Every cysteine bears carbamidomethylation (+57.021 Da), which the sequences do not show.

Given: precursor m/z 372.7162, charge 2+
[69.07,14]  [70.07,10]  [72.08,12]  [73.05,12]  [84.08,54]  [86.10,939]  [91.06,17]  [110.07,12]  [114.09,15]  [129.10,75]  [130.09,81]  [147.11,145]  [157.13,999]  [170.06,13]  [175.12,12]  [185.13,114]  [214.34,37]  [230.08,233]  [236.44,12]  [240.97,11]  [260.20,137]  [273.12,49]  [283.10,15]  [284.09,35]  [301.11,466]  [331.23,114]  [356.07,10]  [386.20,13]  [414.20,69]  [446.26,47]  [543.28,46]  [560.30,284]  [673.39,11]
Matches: {"LANDALK": "98%"}
Monoisotopic mass: 743.4178 Da
Intensity explained: 93%
Bonds covered: 5 of 6
Protein match: Dynein heavy chain linker domain-containing protein (DPMN_059104, A0A9D4C2Y7)
Protein's organism: Dreissena polymorpha
Measured neutral mass: 743.418 Da
Order not shown by the fragments: L1-A2
Annotation: 147.11 [y1], 260.20 [y2], 331.23 [y3], 446.26 [y4], 560.30 [y5], 185.13 [b2], 414.20 [b4], 129.10 [y1-H2O], 130.09 [y1-NH3], 543.28 [y5-NH3], 157.13 [a2], 386.20 [a4], 230.08 [internal ND], 301.11 [internal AND], 84.08 [Imm-K-NH3], 86.10 [Imm-L/I]

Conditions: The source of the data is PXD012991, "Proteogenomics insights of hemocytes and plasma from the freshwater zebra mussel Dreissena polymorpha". The biological source of the sample is Dreissena polymorpha. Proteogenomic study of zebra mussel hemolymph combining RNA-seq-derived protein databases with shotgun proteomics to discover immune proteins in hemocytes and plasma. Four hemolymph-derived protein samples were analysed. Proteins were digested with trypsin. The instrument used was Q Exactive.